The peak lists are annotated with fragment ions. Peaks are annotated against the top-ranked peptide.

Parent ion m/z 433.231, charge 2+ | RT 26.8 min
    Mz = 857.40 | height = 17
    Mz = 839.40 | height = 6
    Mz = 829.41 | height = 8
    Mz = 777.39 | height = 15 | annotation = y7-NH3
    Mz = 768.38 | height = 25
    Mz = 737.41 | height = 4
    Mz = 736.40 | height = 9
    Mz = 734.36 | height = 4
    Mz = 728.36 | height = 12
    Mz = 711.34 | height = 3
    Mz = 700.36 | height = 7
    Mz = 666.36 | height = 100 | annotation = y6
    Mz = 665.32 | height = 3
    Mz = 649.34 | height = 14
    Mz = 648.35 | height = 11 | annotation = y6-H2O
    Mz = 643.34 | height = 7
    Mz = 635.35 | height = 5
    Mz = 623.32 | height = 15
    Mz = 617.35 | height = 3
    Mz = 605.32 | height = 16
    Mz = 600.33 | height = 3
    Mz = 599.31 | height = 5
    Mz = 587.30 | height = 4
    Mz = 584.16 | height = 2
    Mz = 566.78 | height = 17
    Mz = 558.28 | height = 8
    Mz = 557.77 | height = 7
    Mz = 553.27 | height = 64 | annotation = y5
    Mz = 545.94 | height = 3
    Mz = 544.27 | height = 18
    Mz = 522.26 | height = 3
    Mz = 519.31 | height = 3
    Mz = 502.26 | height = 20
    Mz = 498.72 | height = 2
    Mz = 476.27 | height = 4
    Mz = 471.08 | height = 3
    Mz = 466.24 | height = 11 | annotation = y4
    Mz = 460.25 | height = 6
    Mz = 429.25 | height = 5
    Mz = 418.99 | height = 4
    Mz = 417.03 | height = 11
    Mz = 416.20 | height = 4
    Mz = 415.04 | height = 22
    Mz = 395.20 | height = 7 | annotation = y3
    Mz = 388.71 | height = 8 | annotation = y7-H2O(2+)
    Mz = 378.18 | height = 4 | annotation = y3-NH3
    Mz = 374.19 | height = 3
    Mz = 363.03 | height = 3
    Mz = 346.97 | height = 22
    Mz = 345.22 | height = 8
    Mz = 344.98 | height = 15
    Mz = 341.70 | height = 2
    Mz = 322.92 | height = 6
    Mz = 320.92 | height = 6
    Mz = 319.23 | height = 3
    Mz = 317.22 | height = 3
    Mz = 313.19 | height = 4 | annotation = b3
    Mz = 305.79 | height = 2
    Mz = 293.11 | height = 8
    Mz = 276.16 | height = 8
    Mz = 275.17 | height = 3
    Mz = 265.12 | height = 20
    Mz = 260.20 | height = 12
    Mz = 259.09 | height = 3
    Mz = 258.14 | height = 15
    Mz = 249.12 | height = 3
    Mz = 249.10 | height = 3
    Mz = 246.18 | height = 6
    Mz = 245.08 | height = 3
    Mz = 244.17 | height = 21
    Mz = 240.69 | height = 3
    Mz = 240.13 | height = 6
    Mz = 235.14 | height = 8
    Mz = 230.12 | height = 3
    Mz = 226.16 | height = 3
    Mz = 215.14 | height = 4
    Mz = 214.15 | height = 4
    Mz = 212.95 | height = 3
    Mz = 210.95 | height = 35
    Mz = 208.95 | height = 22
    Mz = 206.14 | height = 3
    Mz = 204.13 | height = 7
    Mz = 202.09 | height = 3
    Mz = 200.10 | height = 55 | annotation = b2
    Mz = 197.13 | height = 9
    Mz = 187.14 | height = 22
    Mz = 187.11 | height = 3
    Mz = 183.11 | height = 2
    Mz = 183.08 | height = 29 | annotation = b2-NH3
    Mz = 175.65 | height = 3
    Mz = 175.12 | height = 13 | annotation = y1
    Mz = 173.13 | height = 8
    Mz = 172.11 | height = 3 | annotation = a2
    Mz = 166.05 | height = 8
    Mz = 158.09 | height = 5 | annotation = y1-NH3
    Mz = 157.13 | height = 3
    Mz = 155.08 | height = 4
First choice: AQLSAGYR
P(correct): 99%
PTMs: none
Explained intensity: 33%
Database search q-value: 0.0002
From protein: Carbamoyl phosphate synthase large chain, C-terminal section (carB2, O67233)
Position in protein: 390-397
Species: Aquifex aeolicus
Measured neutral mass: 864.447 Da
Order taken from the database: A1-Q2, G6-Y7

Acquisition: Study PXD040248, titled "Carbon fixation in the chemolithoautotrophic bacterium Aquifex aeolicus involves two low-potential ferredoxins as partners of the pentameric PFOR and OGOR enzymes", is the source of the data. The sample was sourced from Aquifex aeolicus. The sample: strain: VF5; material: cells; medium: SME mineral medium with thiosulfate under H2/CO2; time: late exponential phase; extract: total protein extract (5% SDS), S-Trap digestion. Proteolytic enzyme: trypsin. Acquisition: HCD on Q Exactive.